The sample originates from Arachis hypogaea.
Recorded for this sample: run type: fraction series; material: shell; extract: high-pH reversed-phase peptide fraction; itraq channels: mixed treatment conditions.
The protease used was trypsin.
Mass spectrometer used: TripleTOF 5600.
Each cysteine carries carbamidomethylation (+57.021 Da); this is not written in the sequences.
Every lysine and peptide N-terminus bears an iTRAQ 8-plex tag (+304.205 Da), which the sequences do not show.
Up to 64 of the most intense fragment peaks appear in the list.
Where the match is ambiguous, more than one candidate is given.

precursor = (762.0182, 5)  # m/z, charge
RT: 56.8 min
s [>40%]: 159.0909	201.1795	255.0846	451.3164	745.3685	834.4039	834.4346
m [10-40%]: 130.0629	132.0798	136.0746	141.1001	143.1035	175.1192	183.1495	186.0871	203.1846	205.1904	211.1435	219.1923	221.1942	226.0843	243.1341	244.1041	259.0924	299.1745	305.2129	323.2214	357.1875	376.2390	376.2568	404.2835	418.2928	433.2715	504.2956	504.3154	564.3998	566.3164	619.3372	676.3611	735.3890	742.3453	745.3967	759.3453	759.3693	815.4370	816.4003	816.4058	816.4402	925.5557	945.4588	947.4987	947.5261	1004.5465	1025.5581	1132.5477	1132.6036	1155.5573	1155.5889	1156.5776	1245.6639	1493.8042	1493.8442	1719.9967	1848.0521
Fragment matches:
- y1 +K, 451.3164
- y2 +L, 564.3998
- y10, 1493.8442
- y12 +LI, 1719.9967
- b1 +A, 376.2568
- b2 +G, 433.2715
- b3 +A, 504.3154
- b4 +N(deam), 619.3372
- b5 +G, 676.3611
- b7 +SA, 834.4346
- b8 +L, 947.4987
- b9 +G, 1004.5465
- b10 +Q, 1132.6036
- b11 +I, 1245.6639
- b6-H2O, 745.3685
- b7-H2O, 816.4058
- int(LGQ), 299.1745
- imm. W, 159.0909
- cleaved tag, 305.2129
Interpretation: AGAN(deam)GSALGQIIGWENIELISDRPLETMLK
P(correct): 90%
Molecular formula: C154[13C]14H277N43[15N]2O52S
Calculated monoisotopic mass: 3805.0545 Da
Error: +0.0 ppm
Matched intensity: 39%
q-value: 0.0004